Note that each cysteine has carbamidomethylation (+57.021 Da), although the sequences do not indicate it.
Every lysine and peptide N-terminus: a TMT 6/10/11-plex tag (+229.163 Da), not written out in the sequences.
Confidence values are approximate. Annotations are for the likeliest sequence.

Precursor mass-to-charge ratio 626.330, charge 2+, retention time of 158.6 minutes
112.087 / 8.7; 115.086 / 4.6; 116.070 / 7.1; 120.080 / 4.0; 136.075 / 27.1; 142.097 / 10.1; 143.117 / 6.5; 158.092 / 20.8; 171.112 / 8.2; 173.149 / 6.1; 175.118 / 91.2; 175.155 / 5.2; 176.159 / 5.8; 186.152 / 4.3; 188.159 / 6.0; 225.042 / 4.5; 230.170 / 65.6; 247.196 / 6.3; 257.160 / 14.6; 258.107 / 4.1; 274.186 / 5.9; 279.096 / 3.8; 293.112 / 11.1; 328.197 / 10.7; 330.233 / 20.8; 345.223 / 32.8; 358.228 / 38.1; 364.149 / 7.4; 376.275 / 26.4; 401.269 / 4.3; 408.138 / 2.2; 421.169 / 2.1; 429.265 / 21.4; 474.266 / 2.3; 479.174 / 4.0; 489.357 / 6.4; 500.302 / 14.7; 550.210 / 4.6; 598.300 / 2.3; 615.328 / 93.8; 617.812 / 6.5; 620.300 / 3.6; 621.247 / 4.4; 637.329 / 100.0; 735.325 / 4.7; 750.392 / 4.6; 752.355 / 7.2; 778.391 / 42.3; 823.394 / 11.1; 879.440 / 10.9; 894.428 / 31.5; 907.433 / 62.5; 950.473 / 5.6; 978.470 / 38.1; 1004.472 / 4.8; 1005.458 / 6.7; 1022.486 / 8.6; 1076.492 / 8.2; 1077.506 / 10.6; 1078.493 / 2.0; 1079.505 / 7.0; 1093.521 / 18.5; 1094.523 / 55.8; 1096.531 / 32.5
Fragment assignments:
175.118: y(1) +R
274.186: y(2) +V
345.223: y(3) +A
474.266: y(4) +E
637.329: y(5) +Y
752.355: y(6) +D
823.394: y(7) +A
894.428: y(8) +A
358.228: b(1) +Q
429.265: b(2) +A
500.302: b(3) +A
615.328: b(4) +D
778.391: b(5) +Y
907.433: b(6) +E
978.470: b(7) +A
158.092: y(1)-NH3
257.160: y(2)-NH3
328.197: y(3)-NH3
620.300: y(5)-NH3
735.325: y(6)-NH3
598.300: b(4)-NH3
330.233: a(1)
401.269: a(2)
750.392: a(5)
879.440: a(6)
950.473: a(7)
617.812: precursor-NH3 2+
143.117: internal AV-CO
171.112: internal AV
258.107: internal AAD
279.096: internal DY
293.112: internal YE
364.149: internal YEA
408.138: internal DYE
421.169: internal AADY
479.174: internal ADYE
112.087: imm. R-NH3
136.075: imm. Y
230.170: intact tag
Best match: QAADYEAVR
Chance of being right: 99%
Formula: C51[13C]4H87N14[15N]O18; Backbone bonds with an ion: 8 of 8; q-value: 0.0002; Source protein: Spermatogenesis-associated protein 17 (CHLRE_11g482300v5, A0A2K3D8V0); Location: 328-336; Order not shown by the fragments: none

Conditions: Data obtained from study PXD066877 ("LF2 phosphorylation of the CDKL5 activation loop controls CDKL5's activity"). The sample is from Chlamydomonas reinhardtii. Sample details: method: TMT 6-plex, Q Exactive Plus. Enzyme: trypsin. Fragmentation method: HCD.